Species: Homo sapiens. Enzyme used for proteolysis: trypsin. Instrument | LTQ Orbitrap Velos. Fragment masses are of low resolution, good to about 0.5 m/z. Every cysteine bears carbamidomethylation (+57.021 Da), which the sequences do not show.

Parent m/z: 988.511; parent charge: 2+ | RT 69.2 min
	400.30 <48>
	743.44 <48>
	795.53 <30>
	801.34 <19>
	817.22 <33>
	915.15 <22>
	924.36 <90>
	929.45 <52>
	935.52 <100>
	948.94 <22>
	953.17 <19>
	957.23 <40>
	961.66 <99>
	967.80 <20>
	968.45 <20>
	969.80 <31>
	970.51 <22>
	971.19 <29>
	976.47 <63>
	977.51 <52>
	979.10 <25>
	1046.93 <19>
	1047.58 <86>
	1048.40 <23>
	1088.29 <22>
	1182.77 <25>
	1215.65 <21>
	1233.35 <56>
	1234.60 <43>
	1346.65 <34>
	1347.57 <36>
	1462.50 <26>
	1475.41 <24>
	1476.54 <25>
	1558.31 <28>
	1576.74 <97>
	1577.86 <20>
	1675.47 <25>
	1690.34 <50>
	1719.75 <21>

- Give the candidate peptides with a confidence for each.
  KKEDELWASFLNDVGPK, 99%

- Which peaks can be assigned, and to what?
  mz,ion
400.30,y(4)
743.44,b(6)
924.36,y(16)²⁺
929.45,b(7)
976.47,y(9)
1047.58,y(10)
1048.40,y(10) isotope
1215.65,y(11)-H2O
1233.35,y(11)
1234.60,b(10)
1346.65,y(12)
1347.57,b(11)
1576.74,b(13)
1577.86,b(13) isotope
1719.75,y(15)

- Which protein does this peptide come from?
  Craniofacial development protein 1 (CFDP1, Q9UEE9), residues 108 to 124.

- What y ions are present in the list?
  y4, y9, y10, y11, y12, y15 and y16.